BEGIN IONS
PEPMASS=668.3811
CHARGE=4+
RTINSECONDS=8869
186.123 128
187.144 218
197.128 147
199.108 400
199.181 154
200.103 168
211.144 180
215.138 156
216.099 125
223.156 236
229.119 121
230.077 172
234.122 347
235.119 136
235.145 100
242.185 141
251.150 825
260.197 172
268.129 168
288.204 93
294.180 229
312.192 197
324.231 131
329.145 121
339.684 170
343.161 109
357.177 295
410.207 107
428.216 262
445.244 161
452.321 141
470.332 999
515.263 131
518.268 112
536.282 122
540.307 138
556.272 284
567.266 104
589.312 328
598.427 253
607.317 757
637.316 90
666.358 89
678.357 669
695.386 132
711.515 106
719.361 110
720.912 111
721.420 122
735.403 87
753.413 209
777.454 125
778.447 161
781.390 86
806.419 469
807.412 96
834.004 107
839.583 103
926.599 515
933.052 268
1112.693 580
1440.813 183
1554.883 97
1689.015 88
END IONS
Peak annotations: 260.197 y2 +LK, 187.144 y3(2+) +L, 470.332 y4 +P, 598.427 y5 +K, 711.515 y6 +L, 839.583 y7 +Q, 926.599 y8 +S, 1112.693 y9 +W, 1440.813 y12 +DNV, 720.912 y12(2+), 777.454 y13(2+) +L, 834.004 y14(2+) +L, 933.052 y16(2+) +PT, 251.150 b2 +IH, 536.282 b5 +PTS, 607.317 b6 +A, 678.357 b7 +A, 339.684 b7(2+), 806.419 b8 +Q, 242.185 y2-H2O, 452.321 y4-H2O, 518.268 b5-H2O, 589.312 b6-H2O, 223.156 a2, 197.128 TL-H2O internal, 199.108 PT internal, 200.103 AQ internal, 211.144 PL internal, 215.138 TL internal, 216.099 SQ internal, 229.119 LD internal, 230.077 DN internal, 235.119 HP internal, 294.180 PTL-H2O internal, 312.192 PTL internal, 324.231 PLL internal, 329.145 DNV internal, 343.161 LDN internal, 357.177 PTSA internal, 428.216 PTSAA internal, 515.263 WSQL internal, 556.272 PTSAAQ internal, 721.420 y12(2+) iso1
Sequence: IHPTSAAQPTLLDNVWSQLKPLLK
Certainty: confident
Mods: none; Formula: C123H200N32O34; Error: +1.8 ppm; Taxon: Cupriavidus metallidurans

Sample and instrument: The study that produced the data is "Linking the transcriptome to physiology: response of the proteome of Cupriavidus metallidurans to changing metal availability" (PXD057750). The analysed material came from Cupriavidus metallidurans CH34. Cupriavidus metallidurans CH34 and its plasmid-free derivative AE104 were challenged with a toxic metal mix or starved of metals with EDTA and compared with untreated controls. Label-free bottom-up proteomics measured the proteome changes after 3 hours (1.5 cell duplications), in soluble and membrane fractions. Recorded for this sample: medium: Tris-buffered mineral salt medium with sodium gluconate. The proteins had been digested by trypsin. Peptides were fragmented with HCD and the spectra were recorded on Orbitrap Exploris 480.